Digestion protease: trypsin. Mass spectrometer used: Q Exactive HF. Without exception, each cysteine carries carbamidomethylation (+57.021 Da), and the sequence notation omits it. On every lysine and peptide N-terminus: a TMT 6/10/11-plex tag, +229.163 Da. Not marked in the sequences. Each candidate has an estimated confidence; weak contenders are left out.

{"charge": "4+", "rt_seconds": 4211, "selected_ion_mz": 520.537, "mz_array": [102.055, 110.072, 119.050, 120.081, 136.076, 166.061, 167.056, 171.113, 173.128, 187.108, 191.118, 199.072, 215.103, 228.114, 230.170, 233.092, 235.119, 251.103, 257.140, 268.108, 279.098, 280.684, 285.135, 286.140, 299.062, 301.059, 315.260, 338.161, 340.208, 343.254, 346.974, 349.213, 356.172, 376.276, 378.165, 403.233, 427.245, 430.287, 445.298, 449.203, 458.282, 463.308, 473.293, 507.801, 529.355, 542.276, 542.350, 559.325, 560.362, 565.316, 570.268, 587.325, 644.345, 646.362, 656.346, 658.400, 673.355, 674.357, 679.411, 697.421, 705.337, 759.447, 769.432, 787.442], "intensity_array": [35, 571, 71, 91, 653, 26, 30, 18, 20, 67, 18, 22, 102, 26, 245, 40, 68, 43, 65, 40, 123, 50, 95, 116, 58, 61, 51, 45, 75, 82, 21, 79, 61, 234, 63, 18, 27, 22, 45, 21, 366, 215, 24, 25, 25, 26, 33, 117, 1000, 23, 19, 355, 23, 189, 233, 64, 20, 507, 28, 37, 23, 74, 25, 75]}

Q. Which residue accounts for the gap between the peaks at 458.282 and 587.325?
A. Observed difference: 129.043. Matching residue: glutamate (E). Residue mass: 129.043.

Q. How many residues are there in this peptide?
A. Number of residues: 14.

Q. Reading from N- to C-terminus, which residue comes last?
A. It is lysine (K).

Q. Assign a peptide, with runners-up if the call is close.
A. LDESIYDVAFHPSK
Chance of being right: 99%

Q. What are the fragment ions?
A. 102.055 -> immonium E | 110.072 -> immonium H | 120.081 -> immonium F | 136.076 -> immonium Y | 171.113 -> internal VA | 187.108 -> internal DV-28 | 215.103 -> internal DV | 230.170 -> tag ion | 235.119 -> internal HP | 251.103 -> internal YD-28 | 257.140 -> internal FH-28 | 279.098 -> internal YD | 280.684 -> y3^2+ | 285.135 -> internal FH | 286.140 -> internal DVA | 315.260 -> a1 | 340.208 -> y4-18^2+ | 343.254 -> b1 | 349.213 -> y4^2+ | 356.172 -> internal AFH | 376.276 -> y1 | 378.165 -> internal YDV | 430.287 -> a2 | 445.298 -> y2-18 | 449.203 -> internal YDVA | 458.282 -> b2 | 463.308 -> y2 | 507.801 -> y7^2+ | 542.350 -> y3-18 | 559.325 -> a3 | 560.362 -> y3 | 565.316 -> y8^2+ | 587.325 -> b3 | 646.362 -> a4 | 656.346 -> b4-18 | 674.357 -> b4 | 679.411 -> y4-18 | 697.421 -> y4 | 759.447 -> a5 | 769.432 -> b5-18 | 787.442 -> b5

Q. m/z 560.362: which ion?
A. The peak at m/z 560.362 is assigned to y3, which represents the last 3 residues (PSK), charge 1+.

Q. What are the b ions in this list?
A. b1, b2, b3, b4 and b5.